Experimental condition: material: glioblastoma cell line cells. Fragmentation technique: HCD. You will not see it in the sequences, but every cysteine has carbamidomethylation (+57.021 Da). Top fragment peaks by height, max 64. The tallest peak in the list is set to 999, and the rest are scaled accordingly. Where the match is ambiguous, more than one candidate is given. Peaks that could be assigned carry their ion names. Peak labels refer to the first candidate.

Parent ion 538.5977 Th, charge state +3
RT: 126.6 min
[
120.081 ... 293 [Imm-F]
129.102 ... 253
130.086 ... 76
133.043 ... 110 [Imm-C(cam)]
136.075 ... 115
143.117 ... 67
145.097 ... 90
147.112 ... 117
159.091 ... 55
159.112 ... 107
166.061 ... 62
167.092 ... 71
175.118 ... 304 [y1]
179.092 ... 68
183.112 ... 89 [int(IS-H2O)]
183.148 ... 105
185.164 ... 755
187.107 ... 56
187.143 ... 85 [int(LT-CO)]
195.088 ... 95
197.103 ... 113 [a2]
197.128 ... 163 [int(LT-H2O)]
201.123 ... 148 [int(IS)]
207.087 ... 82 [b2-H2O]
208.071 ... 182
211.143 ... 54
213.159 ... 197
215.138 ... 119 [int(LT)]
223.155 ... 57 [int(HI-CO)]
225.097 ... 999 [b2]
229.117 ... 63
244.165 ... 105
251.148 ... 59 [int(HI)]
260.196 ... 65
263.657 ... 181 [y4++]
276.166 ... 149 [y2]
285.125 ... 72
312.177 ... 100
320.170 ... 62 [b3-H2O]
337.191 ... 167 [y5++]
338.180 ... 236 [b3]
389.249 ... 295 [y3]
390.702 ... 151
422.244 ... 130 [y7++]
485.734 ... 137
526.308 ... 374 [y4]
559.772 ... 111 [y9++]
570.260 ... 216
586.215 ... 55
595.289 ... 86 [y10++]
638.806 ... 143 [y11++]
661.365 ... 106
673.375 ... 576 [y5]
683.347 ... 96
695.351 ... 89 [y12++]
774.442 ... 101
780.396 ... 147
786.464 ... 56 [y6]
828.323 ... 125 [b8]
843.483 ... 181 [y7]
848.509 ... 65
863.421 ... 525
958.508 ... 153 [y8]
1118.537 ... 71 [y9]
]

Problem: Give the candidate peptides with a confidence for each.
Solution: SHISACDGIFHLTR
Confidence in the match: 0.99

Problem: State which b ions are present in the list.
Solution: b2, b3 and b8.